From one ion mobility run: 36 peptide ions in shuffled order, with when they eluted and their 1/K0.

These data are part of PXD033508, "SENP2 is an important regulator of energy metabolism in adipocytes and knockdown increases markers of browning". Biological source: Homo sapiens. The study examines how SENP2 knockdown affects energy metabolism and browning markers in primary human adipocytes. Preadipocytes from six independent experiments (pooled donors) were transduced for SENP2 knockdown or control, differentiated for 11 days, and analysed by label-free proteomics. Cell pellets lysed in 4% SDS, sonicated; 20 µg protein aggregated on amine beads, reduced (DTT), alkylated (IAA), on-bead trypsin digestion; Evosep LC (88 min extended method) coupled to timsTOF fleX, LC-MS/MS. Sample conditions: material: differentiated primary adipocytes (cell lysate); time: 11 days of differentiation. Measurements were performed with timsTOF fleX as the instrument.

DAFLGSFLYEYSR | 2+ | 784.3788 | 73.1 min | 1.032
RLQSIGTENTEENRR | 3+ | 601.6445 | 5.2 min | 0.842
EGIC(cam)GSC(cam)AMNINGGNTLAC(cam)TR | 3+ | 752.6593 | 29.3 min | 0.962
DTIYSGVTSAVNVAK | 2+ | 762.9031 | 36.1 min | 0.995
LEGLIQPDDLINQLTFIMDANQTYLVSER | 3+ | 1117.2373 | 80.9 min | 1.084
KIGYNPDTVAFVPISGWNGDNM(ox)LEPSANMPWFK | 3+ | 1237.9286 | 76.7 min | 1.100
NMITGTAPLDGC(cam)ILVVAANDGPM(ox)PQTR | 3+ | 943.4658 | 59.5 min | 1.127
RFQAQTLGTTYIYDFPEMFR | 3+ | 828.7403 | 70.6 min | 0.909
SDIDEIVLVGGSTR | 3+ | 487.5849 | 42.3 min | 0.796
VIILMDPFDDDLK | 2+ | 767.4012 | 71.8 min | 1.039
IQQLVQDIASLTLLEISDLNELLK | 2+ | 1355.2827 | 81.9 min | 1.418
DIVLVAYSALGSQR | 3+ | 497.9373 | 56.9 min | 0.823
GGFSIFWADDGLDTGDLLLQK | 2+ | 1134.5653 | 79.7 min | 1.246
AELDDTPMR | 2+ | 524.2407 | 9.8 min | 0.822
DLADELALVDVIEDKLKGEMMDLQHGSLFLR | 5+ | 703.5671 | 80.3 min | 0.941
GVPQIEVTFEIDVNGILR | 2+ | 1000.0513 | 79.6 min | 1.182
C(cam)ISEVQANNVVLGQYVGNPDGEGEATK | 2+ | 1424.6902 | 40.5 min | 1.327
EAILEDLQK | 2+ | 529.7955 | 28.8 min | 0.817
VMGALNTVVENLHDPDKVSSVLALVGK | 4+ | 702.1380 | 74.1 min | 0.892
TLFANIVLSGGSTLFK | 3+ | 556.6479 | 78.8 min | 0.864
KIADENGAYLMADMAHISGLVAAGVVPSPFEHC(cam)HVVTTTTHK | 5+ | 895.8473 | 72.0 min | 1.041
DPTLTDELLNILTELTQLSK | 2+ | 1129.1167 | 82.3 min | 1.296
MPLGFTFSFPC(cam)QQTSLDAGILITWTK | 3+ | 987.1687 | 80.1 min | 1.157
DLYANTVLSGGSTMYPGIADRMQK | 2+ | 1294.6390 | 53.3 min | 1.296
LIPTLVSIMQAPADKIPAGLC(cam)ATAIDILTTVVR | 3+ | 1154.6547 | 81.0 min | 1.195
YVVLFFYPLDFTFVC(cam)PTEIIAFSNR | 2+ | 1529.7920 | 81.2 min | 1.447
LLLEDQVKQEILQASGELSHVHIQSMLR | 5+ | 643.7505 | 78.7 min | 0.920
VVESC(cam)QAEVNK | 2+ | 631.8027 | 4.9 min | 0.883
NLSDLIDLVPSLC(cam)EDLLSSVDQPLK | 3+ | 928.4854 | 81.0 min | 1.069
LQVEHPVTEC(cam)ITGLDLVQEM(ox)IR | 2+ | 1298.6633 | 54.2 min | 1.284
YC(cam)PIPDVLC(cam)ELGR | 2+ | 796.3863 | 63.5 min | 1.006
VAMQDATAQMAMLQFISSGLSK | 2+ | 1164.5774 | 79.7 min | 1.263
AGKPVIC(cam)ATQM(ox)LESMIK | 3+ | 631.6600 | 47.3 min | 0.810
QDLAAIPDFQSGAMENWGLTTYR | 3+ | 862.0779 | 70.0 min | 0.938
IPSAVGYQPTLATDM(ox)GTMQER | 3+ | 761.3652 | 31.7 min | 0.986
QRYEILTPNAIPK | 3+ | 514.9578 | 29.3 min | 0.787